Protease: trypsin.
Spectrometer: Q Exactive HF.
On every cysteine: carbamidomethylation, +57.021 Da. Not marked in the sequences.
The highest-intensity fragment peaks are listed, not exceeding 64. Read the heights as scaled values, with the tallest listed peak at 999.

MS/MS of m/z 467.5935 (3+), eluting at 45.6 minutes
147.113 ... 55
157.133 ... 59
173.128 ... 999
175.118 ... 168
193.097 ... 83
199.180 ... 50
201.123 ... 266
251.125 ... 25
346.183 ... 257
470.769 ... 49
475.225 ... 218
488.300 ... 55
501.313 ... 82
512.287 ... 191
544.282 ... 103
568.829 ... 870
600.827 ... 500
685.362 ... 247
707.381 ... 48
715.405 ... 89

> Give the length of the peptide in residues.
13 residues long.

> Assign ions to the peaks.
- 175.118: y_1
- 346.183: y_4
- 475.225: y_5
- 685.362: y_7
- 470.769: y_9++
- 544.282: y_10++
- 600.827: y_11++
- 201.123: b_2
- 512.287: y_10-CH4SO++
- 568.829: y_11-CH4SO++
- 173.128: a_2

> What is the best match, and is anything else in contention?
SIIM[+15.9949]RVPLEGGGR
Posterior probability: 99%

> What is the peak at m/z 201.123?
That peak, m/z 201.123, is b_2: the first 2 residues (SI), charge 1+.